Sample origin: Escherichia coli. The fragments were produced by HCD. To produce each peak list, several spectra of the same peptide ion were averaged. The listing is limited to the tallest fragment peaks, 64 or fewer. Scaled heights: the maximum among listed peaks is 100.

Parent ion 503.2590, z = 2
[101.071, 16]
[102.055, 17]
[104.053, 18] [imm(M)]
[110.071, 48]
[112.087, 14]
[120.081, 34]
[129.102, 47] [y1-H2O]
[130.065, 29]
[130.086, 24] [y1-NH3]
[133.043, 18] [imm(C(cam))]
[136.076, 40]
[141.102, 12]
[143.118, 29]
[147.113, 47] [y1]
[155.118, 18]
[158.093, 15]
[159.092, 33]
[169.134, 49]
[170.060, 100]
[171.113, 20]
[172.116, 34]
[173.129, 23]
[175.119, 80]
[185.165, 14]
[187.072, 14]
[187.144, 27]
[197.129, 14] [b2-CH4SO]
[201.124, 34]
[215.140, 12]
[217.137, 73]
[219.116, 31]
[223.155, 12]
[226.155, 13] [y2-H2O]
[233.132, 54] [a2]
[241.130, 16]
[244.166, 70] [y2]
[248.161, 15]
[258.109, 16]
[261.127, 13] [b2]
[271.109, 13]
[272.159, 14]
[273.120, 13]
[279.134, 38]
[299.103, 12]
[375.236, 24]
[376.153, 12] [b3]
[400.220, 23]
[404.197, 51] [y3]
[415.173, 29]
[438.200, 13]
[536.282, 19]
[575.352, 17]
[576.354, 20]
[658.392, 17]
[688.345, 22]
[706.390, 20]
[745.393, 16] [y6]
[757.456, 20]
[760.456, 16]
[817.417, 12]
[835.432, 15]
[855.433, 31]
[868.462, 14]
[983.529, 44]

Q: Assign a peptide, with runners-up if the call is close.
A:
#1 M[Oxidation]LDLIC[Carbamidomethyl]PK - 99%

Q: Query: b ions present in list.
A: b2 and b3.

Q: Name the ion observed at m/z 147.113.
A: What appears at m/z 147.113 is y1, namely the last residue (K), charge 1+.

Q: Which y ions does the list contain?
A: y1, y2, y3 and y6.

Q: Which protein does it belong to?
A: Periplasmic trehalase (treA, P13482), residues 528 to 535.